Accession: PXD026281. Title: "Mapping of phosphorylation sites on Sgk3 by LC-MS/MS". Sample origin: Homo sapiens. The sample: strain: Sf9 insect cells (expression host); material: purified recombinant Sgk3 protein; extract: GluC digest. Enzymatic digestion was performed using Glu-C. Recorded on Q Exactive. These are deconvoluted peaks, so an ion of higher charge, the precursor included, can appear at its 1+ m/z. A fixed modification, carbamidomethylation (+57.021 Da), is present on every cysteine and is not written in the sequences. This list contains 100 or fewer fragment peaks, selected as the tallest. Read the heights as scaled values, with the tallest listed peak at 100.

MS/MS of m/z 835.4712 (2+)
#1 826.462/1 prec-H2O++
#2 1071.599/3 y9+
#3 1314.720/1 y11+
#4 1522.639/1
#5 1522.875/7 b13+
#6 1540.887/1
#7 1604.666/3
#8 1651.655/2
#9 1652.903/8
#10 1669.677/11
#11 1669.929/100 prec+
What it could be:
  LLEKDRQNRLGAKE (prob. 60%)
Neutral mass: 1668.928 Da